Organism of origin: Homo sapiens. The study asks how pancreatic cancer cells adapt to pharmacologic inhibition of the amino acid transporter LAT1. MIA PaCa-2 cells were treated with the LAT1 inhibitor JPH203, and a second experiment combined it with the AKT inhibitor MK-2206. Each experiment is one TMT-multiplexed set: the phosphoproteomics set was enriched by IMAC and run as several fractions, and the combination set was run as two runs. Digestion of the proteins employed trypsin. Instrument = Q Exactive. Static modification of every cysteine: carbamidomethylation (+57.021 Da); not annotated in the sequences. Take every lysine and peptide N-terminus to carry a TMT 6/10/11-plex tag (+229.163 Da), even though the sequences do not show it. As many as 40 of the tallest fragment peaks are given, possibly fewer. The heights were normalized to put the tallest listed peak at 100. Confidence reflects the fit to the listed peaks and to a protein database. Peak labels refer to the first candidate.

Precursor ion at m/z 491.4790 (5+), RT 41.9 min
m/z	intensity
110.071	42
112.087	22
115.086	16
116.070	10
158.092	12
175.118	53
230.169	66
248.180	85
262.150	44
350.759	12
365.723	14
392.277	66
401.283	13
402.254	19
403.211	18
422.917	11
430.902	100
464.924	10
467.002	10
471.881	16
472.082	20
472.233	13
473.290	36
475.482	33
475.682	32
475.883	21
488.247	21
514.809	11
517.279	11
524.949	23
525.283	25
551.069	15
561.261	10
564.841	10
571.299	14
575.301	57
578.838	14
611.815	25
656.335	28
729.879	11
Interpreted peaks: 175.12 y1 +R; 262.15 y2 +S; 488.25 y4 +PE; 656.34 y6 +PA; 611.82 y11++; 524.95 y14+++ +PPR; 350.76 b2++ +LK; 158.09 y1-NH3; 729.88 y13-NH3++; 392.28 b3-H3PO4++; 471.88 p-H3PO4^5; 112.09 R-NH3 immonium; 230.17 intact tag; 472.08 p-H3PO4^5 iso1; 525.28 y14+++ iso1
ID: LKT[Phospho]PPRPQGQRPAPESR
Chance of being right: 90%
Matched intensity: 42%
Source protein: E3 ubiquitin-protein ligase RNF5 (RNF5, Q99942)
Taxon: Homo sapiens
Measured neutral mass: 2452.359 Da